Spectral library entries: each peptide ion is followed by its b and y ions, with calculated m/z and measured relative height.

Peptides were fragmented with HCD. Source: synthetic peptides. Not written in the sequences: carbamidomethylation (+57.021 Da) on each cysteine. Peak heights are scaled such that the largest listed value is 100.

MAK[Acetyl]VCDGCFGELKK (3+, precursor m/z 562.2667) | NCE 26
147.113	9	y1
203.085	14	b2
275.208	5	y2
287.682	1	y5 2+
361.216	7	y6 2+
373.190	36	b3
388.292	4	y3
402.673	2	b7 2+
441.231	7	y7 2+
469.742	17	y8 2+
472.259	13	b4
517.334	2	y4
527.255	5	y9 2+
574.356	24	y5
607.271	35	y10 2+
632.289	2	b5
656.805	67	y11 2+
721.424	26	y6
741.858	100	y12 2+
747.316	4	b6
777.376	96	y13 2+
804.338	5	b7
881.455	7	y7
938.476	13	y8
964.369	5	b8
1053.503	9	y9
1213.534	13	y10
1312.602	5	y11

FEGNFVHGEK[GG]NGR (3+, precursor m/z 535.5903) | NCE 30
175.119	1	y1
232.140	1	y2
277.118	16	b2
334.140	1	b3
346.183	2	y3
448.183	2	b4
456.226	28	y7 2+
505.760	7	y8 2+
579.294	8	y9 2+
588.321	4	y4
636.316	6	y10 2+
664.826	100	y11 2+
717.364	3	y5
729.348	37	y12 2+
774.385	28	y6
911.444	25	y7
1010.513	4	y8

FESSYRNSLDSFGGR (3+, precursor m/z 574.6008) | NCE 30
175.119	1	y1
277.118	13	b2
289.162	4	y3
436.230	3	y4
523.262	13	y5
554.778	1	y10 2+
636.310	4	y11 2+
638.289	12	y6
679.826	10	y12 2+
723.342	100	y13 2+
751.373	2	y7
770.347	1	b6
787.863	25	y14 2+
838.405	2	y8
952.448	1	y9
971.422	2	b8

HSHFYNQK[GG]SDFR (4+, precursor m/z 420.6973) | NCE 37
175.119	22	y1
181.582	5	b3 2+
225.098	16	b2
255.116	3	b4 2+
322.187	100	y2
336.648	3	b5 2+
362.157	18	b3
393.670	11	b6 2+
437.214	14	y3
457.699	5	b7 2+
509.226	17	b4
524.246	32	y4
672.289	5	b5
766.384	1	y5
786.332	5	b6
894.443	2	y6
914.390	1	b7

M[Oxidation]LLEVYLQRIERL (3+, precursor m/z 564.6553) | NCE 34
132.102	12	y1
261.127	13	b2
288.203	4	y2
374.211	10	b3
407.748	2	y6 2+
417.246	2	y3
464.290	4	y7 2+
530.330	3	y4
545.822	20	y8 2+
595.356	29	y9 2+
659.878	97	y10 2+
716.420	100	y11 2+
772.962	17	y12 2+

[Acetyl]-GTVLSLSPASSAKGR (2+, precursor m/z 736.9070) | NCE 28
175.119	2	y1
201.087	7	b2
232.140	5	y2
300.155	100	b3
360.235	2	y3
387.217	4	y8 2+
413.239	49	b4
430.733	7	y9 2+
487.275	3	y10 2+
500.271	22	b5
518.305	2	y5
530.791	14	y11 2+
587.333	18	y12 2+
605.337	4	y6
613.356	4	b6
636.867	6	y13 2+
676.374	3	y7
687.391	3	y14 2+
700.388	10	b7
773.426	96	y8
860.458	86	y9
973.543	38	y10
1042.542	3	b11
1060.575	74	y11
1173.659	30	y12

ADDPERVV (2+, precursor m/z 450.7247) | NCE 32
118.086	6	y1
187.071	25	b2
217.155	1	y2
300.179	30	y5 2+
302.098	9	b3
357.693	2	y6 2+
373.256	7	y3
502.298	12	y4
599.351	100	y5
684.295	3	b6
714.378	21	y6
829.405	10	y7

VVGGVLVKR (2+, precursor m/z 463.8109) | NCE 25
175.119	4	y1
199.144	23	b2
256.166	2	b3
303.214	2	y2
313.187	4	b4
336.232	1	y6 2+
364.742	25	y7 2+
402.282	3	y3
412.255	2	b5
414.277	24	y8 2+
515.366	12	y4
525.340	1	b6
614.435	3	y5
671.456	5	y6
728.478	100	y7
827.546	7	y8